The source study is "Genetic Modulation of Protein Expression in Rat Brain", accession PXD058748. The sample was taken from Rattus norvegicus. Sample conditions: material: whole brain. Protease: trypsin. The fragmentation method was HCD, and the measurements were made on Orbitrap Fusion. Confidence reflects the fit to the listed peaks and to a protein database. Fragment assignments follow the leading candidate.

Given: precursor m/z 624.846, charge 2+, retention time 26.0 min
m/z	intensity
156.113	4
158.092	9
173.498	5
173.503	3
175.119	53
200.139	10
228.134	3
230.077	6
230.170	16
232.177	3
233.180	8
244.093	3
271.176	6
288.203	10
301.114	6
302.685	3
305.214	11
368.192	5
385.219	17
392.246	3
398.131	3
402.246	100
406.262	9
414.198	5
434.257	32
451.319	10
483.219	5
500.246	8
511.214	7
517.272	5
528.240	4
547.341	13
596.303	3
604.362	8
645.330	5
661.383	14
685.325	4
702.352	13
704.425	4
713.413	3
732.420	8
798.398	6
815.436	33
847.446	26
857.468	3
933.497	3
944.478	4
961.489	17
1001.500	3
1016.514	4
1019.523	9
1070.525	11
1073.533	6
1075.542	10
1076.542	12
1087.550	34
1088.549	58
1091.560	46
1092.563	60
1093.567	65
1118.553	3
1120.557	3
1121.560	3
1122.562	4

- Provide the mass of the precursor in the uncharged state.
  First m/z − 1.00728, then × 2: 1247.677 Da.

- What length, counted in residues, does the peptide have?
  9 residues in total.

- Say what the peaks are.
  175.119 -> y1, 288.203 -> y2, 402.246 -> y3, 517.272 -> y4, 645.330 -> y6, 702.352 -> y7, 815.436 -> y8, 434.257 -> b1, 547.341 -> b2, 604.362 -> b3, 661.383 -> b4, 732.420 -> b5, 847.446 -> b6, 961.489 -> b7, 158.092 -> y1-17, 271.176 -> y2-17, 385.219 -> y3-17, 500.246 -> y4-17, 685.325 -> y7-17, 406.262 -> a1, 704.425 -> a5, 933.497 -> a7, 200.139 -> NI-28 internal, 228.134 -> NI internal, 230.077 -> DN internal, 244.093 -> GAD internal, 301.114 -> ADN internal, 414.198 -> ADNI internal, 305.214 -> cleaved tag

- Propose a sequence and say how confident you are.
  (+304.21)-ELGGADNIR [secure]